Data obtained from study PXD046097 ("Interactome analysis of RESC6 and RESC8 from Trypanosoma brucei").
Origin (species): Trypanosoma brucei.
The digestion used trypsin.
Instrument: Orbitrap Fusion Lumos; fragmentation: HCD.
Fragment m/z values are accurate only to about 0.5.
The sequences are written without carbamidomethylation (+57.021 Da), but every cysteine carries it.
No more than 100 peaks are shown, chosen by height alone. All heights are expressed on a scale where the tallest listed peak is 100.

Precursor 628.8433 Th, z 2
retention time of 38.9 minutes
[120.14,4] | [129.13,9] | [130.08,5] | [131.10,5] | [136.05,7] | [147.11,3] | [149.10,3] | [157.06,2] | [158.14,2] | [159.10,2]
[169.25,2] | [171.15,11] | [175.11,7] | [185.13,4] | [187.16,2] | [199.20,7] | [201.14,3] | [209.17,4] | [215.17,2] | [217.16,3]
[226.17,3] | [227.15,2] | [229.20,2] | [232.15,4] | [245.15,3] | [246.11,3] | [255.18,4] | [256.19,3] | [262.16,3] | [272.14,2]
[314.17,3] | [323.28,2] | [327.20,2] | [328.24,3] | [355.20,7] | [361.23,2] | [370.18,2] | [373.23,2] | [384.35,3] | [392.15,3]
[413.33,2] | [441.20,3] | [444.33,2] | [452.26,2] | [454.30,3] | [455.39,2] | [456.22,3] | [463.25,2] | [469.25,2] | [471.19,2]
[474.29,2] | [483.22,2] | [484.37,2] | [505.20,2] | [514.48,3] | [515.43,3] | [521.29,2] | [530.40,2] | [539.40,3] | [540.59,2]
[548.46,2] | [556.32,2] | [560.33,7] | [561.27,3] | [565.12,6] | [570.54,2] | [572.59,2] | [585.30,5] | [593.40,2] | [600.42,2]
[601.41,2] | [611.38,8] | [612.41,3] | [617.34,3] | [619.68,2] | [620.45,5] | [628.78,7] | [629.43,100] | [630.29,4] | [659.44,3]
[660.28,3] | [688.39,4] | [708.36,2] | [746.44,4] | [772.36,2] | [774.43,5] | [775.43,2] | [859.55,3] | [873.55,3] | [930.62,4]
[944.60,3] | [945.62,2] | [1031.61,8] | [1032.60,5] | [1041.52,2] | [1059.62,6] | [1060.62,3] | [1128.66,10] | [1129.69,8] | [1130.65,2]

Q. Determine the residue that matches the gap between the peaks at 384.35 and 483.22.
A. Delta = 98.87; match: valine (V) (residue mass 99.07).

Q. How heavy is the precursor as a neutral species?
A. By the relation M = (m/z − 1.00728) × 2, M is 1255.672 Da.

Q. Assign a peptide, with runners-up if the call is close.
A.
  KPSAVNWIEGR - 99%

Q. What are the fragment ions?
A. 159.10: imm W; 175.11: y1; 209.17: b2-NH3; 215.17: y2-NH3; 226.17: b2; 232.15: y2; 361.23: y3; 384.35: b4; 474.29: y4; 483.22: b5; 565.12: y10++; 660.28: y5; 774.43: y6; 775.43: y6 iso1; 873.55: y7; 944.60: y8; 945.62: y8 iso1; 1031.61: y9; 1032.60: y9 iso1; 1128.66: y10; 1129.69: y10 iso1